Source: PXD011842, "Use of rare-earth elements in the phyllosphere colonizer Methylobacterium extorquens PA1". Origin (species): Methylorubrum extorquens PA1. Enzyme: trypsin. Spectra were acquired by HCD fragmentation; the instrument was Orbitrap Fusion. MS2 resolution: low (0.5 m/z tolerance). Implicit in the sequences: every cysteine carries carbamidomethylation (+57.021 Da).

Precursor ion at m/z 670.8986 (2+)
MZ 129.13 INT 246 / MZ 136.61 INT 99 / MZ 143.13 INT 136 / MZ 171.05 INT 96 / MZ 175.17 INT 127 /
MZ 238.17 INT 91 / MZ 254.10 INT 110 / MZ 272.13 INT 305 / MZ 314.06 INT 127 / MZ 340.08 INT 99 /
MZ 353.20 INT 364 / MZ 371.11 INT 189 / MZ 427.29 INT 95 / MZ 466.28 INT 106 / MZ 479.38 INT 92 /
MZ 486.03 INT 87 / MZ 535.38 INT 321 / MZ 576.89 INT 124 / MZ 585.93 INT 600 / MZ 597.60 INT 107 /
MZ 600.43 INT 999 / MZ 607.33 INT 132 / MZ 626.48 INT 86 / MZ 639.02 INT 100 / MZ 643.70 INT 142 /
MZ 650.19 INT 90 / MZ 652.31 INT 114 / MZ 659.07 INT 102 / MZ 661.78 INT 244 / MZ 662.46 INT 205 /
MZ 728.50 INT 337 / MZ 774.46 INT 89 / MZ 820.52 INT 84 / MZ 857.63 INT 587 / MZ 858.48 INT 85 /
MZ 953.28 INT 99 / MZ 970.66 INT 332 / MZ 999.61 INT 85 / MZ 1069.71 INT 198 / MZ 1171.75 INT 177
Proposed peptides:
- AVTVLEKPGLASR [99%]
Modified residues: none
Elemental formula: C59H105N17O18
Calculated monoisotopic mass: 1339.7823 Da
Mass error: +0.2 ppm
Backbone bonds with an ion: 7 of 12
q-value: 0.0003
Order taken from the database: A1-V2, P8-S12
Marked peaks: 143.13 a2; 171.05 b2; 175.17 y1; 254.10 b3-H2O; 272.13 b3; 353.20 b4-H2O; 466.28 b5-H2O; 486.03 y9²⁺; 535.38 y10²⁺; 576.89 y11-H2O²⁺; 585.93 y11²⁺; 600.43 y6; 626.48 y12-H2O²⁺; 661.78 p-H2O²⁺; 728.50 y7; 820.52 b8-H2O; 857.63 y8; 858.48 y8 isotope; 970.66 y9; 1069.71 y10